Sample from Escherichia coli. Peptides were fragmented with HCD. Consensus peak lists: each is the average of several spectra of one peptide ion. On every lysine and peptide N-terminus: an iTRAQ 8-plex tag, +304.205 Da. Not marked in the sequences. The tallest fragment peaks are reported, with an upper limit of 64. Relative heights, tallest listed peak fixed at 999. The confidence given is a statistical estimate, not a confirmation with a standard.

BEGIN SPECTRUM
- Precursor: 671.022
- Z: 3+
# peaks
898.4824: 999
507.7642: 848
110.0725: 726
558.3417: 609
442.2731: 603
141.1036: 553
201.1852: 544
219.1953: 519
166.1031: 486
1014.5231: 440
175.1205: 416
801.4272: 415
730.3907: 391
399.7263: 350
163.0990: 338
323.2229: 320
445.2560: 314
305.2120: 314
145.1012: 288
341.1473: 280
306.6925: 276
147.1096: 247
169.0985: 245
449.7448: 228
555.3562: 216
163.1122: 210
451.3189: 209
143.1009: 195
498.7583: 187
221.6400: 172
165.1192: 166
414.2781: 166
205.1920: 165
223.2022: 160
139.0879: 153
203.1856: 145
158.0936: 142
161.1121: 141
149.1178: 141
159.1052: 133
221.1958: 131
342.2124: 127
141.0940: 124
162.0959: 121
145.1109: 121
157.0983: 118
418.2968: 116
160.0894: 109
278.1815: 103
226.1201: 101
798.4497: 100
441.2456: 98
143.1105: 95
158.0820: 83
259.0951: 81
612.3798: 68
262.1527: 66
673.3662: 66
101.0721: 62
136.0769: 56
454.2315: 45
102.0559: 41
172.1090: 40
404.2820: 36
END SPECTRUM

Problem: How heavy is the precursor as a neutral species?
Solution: From (m/z − 1.00728) × 3 we get 2010.044 Da.

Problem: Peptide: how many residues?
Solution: 18 amino acid residues.

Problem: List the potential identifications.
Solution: HLGADTDVPAGDIGVGGR [99%]

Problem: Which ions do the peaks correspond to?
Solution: y1 at 175.1205 | y5 at 445.2560 | y6 at 558.3417 | y7 at 673.3662 | y8 at 730.3907 | y9 at 801.4272 | y10 at 898.4824 | y10++ at 449.7448 | b1 at 442.2731 | b1++ at 221.6400 | b2 at 555.3562 | b2++ at 278.1815 | b3 at 612.3798 | b3++ at 306.6925 | b4++ at 342.2124 | b5 at 798.4497 | b5++ at 399.7263 | b7 at 1014.5231 | b7++ at 507.7642 | y1-NH3 at 158.0936 | b6-H2O++ at 441.2456 | b7-H2O++ at 498.7583 | a1 at 414.2781 | internal PA-CO at 141.1036 | internal GV at 157.0983 | internal PA at 169.0985 | internal PAG at 226.1201 | internal PAGD at 341.1473 | internal PAGDI at 454.2315 | immonium H at 110.0725 | whole tag at 305.2120